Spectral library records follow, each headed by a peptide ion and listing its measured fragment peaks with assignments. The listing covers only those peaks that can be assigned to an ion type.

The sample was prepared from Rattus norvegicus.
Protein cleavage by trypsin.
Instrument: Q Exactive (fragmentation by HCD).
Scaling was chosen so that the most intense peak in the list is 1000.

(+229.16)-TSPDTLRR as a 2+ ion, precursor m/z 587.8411
peak 112.09 / 95 imm. R-NH3
peak 157.11 / 51 y1-H2O
peak 158.09 / 50 y1-NH3
peak 175.12 / 1000 y1
peak 230.17 / 331 cleaved tag
peak 303.22 / 94 a1
peak 331.22 / 174 b1
peak 371.24 / 52 int. TLR
peak 418.25 / 200 b2
peak 500.78 / 161 b7++
peak 527.34 / 39 y4-H2O
peak 528.32 / 109 y4-NH3
peak 545.35 / 169 y4
peak 578.83 / 303 prec-H2O++
peak 579.33 / 564 prec-NH3++
peak 583.32 / 46 int. PDTLR
peak 630.33 / 623 b4
peak 731.38 / 198 b5
peak 740.40 / 45 y6-NH3
peak 757.43 / 42 y6
peak 816.47 / 65 a6
peak 826.45 / 38 b6-H2O
peak 827.43 / 45 y7-NH3
peak 844.46 / 150 b6
peak 972.57 / 82 a7
peak 983.53 / 54 b7-NH3
peak 1000.56 / 205 b7
Chance of being right: 0.98

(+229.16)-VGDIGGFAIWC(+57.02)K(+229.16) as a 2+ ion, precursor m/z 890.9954
peak 120.08 / 107 imm. F
peak 230.17 / 1000 cleaved tag
peak 301.25 / 73 a1
peak 329.24 / 83 b1
peak 376.28 / 376 y1
peak 501.29 / 480 b3
peak 536.31 / 59 y2
peak 722.38 / 185 y3
peak 875.48 / 65 b7
peak 946.52 / 71 b8
Chance of being right: 0.99